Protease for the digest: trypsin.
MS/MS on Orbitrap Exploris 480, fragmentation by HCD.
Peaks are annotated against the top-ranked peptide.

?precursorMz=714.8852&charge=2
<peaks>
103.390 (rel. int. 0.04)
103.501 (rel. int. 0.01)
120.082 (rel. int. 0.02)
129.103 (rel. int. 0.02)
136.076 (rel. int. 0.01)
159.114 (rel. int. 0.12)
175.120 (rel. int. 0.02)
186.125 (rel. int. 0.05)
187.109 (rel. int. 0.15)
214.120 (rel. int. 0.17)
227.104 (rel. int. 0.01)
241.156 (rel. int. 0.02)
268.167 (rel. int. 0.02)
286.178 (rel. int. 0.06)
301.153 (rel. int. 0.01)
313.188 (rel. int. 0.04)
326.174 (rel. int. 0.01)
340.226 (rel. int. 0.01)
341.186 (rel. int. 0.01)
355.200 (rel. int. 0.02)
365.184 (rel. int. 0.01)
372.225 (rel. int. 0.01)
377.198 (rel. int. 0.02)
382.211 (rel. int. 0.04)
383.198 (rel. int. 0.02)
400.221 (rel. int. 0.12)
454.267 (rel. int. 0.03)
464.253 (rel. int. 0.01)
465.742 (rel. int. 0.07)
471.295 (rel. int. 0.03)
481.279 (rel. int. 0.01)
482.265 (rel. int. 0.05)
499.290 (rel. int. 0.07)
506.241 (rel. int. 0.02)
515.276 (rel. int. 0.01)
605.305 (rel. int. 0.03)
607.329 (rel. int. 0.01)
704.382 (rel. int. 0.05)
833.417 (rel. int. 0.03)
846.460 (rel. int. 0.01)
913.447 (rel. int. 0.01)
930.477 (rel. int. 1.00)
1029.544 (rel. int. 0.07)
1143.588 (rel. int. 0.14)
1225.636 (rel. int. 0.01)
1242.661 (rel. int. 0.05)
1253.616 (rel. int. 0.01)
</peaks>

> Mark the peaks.
y1+: 175.120
y3+: 377.198
y4+: 506.241
y5+: 605.305
y6+: 704.382
y7+: 833.417
y8+: 930.477
y8++: 465.742
y9+: 1029.544
y9++: 515.276
y10+: 1143.588
y11+: 1242.661
b2+: 187.109
b3+: 286.178
b4+: 400.221
b5+: 499.290
y8-NH3+: 913.447
y11-NH3+: 1225.636
b3-H2O+: 268.167
b4-H2O+: 382.211
b4-NH3+: 383.198
b5-H2O+: 481.279
b5-NH3+: 482.265
a2+: 159.114
a4+: 372.225
a5+: 471.295
int VN-CO: 186.125
int VN: 214.120
int PE: 227.104
int VVN: 313.188
int VPE: 326.174

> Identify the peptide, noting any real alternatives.
* SVVNVPEVVEMAR (99%)

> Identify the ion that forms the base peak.
m/z: 930.477 | Ion: y8+ | Description: the last 8 residues (PEVVEMAR), charge 1+

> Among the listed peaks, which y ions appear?
y1, y3, y4, y5, y6, y7, y8, y9, y10 and y11.